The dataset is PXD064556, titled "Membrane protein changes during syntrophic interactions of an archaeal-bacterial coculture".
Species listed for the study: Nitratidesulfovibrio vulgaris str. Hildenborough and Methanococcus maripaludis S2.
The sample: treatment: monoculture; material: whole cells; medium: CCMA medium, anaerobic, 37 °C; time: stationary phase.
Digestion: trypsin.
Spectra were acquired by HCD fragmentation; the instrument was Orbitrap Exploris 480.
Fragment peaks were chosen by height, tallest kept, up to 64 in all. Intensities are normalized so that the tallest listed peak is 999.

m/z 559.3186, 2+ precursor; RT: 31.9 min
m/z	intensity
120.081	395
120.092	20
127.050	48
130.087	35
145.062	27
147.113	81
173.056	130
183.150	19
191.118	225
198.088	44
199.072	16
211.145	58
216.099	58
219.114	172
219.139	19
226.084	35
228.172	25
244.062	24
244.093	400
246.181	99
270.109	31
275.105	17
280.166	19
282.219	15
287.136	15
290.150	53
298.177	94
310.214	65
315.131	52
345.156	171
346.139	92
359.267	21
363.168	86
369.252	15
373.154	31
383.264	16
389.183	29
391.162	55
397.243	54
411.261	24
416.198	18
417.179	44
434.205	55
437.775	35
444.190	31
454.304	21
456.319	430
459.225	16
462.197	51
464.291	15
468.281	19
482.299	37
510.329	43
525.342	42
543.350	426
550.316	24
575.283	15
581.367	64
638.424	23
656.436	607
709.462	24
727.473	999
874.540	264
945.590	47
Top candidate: GDAFALSPLVK - secure, 99%
Mods: none; Precursor mass error: +4.2 ppm; Share of listed intensity explained: 85%; Backbone bonds with an ion: 9 of 10; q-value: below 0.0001; Protein match: Methyl-coenzyme M reductase subunit alpha (mcrA, Q6LWZ5); Species: Methanococcus maripaludis; Observed mass: 1116.623 Da; Residues the ladder does not order: G1-D2
Assignments:
147.113: y(1) +K
246.181: y(2) +V
359.267: y(3) +L
456.319: y(4) +P
543.350: y(5) +S
656.436: y(6) +L
727.473: y(7) +A
874.540: y(8) +F
437.775: y(8)^2
173.056: b(2) +GD
244.093: b(3) +A
391.162: b(4) +F
462.197: b(5) +A
575.283: b(6) +L
130.087: y(1)-17
228.172: y(2)-18
525.342: y(5)-18
638.424: y(6)-18
709.462: y(7)-18
464.291: y(9)-18^2
226.084: b(3)-18
373.154: b(4)-18
444.190: b(5)-18
145.062: a(2)
216.099: a(3)
363.168: a(4)
434.205: a(5)
550.316: prec-18^2
183.150: int(PL-28)
191.118: int(AF-28)
211.145: int(PL)
219.114: int(AF)
280.166: int(LSP-18)
290.150: int(AFA)
298.177: int(LSP)
310.214: int(PLV)
397.243: int(SPLV)
411.261: int(LSPL)
120.081: immonium F